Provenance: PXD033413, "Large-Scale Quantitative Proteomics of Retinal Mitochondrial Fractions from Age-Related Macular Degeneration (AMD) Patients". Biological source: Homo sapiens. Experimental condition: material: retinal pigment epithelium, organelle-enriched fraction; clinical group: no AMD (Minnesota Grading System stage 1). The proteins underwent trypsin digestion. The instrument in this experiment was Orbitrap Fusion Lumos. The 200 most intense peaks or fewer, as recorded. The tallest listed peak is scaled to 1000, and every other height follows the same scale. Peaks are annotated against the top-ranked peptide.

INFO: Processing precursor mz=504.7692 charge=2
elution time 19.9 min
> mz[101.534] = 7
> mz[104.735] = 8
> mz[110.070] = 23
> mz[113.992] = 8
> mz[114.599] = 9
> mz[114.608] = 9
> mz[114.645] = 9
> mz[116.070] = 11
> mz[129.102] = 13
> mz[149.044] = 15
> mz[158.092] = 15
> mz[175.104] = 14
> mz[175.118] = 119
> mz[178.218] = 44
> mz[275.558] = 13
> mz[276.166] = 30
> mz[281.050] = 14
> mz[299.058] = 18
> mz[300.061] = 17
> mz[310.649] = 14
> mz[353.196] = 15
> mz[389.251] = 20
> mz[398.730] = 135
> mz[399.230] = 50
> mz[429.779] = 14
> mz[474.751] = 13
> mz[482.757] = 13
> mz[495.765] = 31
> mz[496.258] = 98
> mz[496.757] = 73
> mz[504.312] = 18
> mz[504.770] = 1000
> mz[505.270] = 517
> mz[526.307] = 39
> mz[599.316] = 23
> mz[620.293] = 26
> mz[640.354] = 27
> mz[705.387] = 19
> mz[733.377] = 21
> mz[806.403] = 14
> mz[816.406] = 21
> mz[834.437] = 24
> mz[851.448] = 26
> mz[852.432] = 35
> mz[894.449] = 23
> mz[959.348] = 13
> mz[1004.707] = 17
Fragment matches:
m/z 110.070: immonium H
m/z 158.092: y1-NH3
m/z 175.118: y1
m/z 276.166: y2
m/z 310.649: b5 2+
m/z 389.251: y3
m/z 398.730: y6 2+
m/z 399.230: y6 2+ M+1
m/z 495.765: parent-H2O 2+
m/z 496.258: parent-NH3 2+
m/z 496.757: parent-NH3 2+ M+1
m/z 504.770: parent 2+
m/z 505.270: parent 2+ M+1
m/z 526.307: y4
m/z 620.293: b5
m/z 640.354: y5
m/z 733.377: b6
m/z 816.406: b7-H2O
m/z 834.437: b7
m/z 894.449: y7-NH3
Rank 1: PDRNHLTR
Match probability: 0.99
Calculated mass: 1007.5261 Da | Mass error: -2.2 ppm | Bond coverage: 6 of 7 | Taxon: Homo sapiens | Peptide ends: one end was not made by the enzyme